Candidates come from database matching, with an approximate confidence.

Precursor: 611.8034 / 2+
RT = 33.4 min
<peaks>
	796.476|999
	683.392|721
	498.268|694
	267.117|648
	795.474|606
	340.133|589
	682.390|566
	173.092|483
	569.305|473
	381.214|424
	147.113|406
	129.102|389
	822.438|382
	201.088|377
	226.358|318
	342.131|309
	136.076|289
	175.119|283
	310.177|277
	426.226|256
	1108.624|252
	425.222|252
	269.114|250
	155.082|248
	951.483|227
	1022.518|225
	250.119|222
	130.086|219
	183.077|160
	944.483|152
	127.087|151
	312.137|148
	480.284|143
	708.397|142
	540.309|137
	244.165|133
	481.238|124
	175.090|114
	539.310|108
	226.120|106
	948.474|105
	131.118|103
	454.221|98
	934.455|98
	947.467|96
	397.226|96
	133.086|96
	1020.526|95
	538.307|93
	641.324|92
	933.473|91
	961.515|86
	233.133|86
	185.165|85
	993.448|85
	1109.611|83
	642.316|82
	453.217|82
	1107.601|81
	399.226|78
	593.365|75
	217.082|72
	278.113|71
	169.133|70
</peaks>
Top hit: EAAENS[Formyl]LVAYK
Confidence: 0.90
Mods: formylation on S6; Elemental formula: C53H83N13O20; Matched intensity: 30%; Protein match: 14-3-3 protein epsilon (YWHAE, P62258); Precursor neutral mass: 1221.592 Da
Assignments: 129.10 (y1-H2O), 130.09 (y1-NH3), 136.08 (Y immonium), 147.11 (y1), 173.09 (a2), 183.08 (b2-H2O), 201.09 (b2), 310.18 (y2), 381.21 (y3), 399.23 (S[Formyl]LVA internal), 480.28 (y4), 593.37 (y5), 708.40 (y6), 822.44 (y7), 933.47 (y8-H2O), 934.46 (y8-NH3), 951.48 (y8), 1022.52 (y9)

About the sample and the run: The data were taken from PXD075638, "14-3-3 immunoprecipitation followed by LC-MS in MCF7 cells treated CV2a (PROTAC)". Sample organism: Homo sapiens. Protease used: trypsin. Instrument: Orbitrap Exploris 480, HCD.